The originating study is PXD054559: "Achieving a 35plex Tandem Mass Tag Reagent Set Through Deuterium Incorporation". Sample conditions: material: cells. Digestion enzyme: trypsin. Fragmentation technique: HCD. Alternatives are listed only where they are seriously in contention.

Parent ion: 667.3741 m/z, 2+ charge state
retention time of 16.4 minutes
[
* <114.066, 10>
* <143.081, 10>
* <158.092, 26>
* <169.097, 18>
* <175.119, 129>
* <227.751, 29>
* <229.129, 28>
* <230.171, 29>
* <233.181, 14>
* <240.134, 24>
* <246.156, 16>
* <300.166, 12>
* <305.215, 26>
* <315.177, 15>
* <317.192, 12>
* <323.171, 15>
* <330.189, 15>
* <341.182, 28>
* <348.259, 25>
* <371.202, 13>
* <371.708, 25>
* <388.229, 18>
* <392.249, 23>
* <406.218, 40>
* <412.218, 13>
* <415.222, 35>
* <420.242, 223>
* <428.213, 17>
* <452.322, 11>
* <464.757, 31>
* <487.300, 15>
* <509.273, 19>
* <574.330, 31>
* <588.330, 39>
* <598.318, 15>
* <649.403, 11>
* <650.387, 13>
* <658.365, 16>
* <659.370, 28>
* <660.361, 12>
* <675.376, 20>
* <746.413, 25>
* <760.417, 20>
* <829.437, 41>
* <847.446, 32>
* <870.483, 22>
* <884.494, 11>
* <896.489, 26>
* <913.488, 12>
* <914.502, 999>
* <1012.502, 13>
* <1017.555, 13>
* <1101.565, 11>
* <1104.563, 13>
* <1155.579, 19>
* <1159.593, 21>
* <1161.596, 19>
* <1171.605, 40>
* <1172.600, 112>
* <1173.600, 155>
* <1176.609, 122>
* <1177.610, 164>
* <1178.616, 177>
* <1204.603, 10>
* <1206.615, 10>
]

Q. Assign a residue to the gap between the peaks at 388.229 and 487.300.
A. Peak-to-peak difference 99.071; matches valine (V), residue mass 99.068.

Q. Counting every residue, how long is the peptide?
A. 11 residues in total.

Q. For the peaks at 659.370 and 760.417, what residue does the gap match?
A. Subtraction gives 101.047, which matches the residue mass of threonine (T) (101.048).

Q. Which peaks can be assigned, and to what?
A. 175.119 -> y_1+ +R | 246.156 -> y_2+ +A | 317.192 -> y_3+ +A | 388.229 -> y_4+ +A | 487.300 -> y_5+ +V | 574.330 -> y_6+ +S | 675.376 -> y_7+ +T | 746.413 -> y_8+ +A | 914.502 -> y_10+ +PA | 420.242 -> b_1+ +(tmtpro)-D | 588.330 -> b_3+ +PA | 659.370 -> b_4+ +A | 760.417 -> b_5+ +T | 847.446 -> b_6+ +S | 1017.555 -> b_8+ +VA | 158.092 -> y_1-NH3+ | 229.129 -> y_2-NH3+ | 300.166 -> y_3-NH3+ | 371.202 -> y_4-NH3+ | 896.489 -> y_10-H2O+ | 829.437 -> b_6-H2O+ | 392.249 -> a_1+ | 658.365 -> precursor-H2O++ | 143.081 -> int AA | 169.097 -> int PA | 240.134 -> int PAA | 341.182 -> int PAAT | 428.213 -> int PAATS | 305.215 -> cleaved tag

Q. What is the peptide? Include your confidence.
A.
  (tmtpro)-DPAATSVAAAR - confident, 99%

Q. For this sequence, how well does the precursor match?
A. The deviation from the calculated m/z of 667.3734 is +1.1 ppm.

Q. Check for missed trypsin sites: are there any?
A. No site was missed.